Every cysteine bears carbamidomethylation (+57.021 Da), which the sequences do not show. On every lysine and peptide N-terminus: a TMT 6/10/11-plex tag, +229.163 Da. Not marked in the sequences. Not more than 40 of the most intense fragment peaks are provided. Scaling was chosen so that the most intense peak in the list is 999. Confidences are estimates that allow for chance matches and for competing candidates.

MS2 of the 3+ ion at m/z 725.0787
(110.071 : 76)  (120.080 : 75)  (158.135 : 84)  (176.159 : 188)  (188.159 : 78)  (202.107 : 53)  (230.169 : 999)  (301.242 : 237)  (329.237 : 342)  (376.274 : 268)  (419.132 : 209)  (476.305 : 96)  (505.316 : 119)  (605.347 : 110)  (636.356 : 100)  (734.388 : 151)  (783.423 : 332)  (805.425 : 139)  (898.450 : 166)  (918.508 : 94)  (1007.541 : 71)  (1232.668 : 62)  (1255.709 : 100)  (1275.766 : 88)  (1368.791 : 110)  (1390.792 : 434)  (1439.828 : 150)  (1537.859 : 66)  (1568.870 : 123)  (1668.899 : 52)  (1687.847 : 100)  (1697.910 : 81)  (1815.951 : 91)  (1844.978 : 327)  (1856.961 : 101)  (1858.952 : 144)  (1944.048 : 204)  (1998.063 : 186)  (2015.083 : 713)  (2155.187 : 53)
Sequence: VFEEALKDFMEK
Match confidence: high, 99%
Molecular formula: C92[13C]12H164N17[15N]3O27S | Calculated monoisotopic mass: 2172.2109 Da | Intensity explained: 66% | Backbone bonds with an ion: 11 of 11 | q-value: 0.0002 | Residues whose order the peaks leave open: none
Marked peaks:
- 376.274: y1
- 505.316: y2
- 636.356: y3
- 783.423: y4
- 898.450: y5
- 1255.709: y6
- 1368.791: y7
- 1439.828: y8
- 1568.870: y9
- 1697.910: y10
- 1844.978: y11
- 329.237: b1
- 476.305: b2
- 605.347: b3
- 734.388: b4
- 805.425: b5
- 918.508: b6
- 1275.766: b7
- 1390.792: b8
- 1537.859: b9
- 1668.899: b10
- 301.242: a1
- 120.080: immonium F
- 230.169: intact tag

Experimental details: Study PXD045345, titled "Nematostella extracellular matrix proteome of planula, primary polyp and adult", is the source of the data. The analysed material came from Nematostella vectensis. Conditions of this sample: material: decellularized mesoglea (extracellular matrix). Cleavage enzyme: trypsin. The instrument in this experiment was Q Exactive.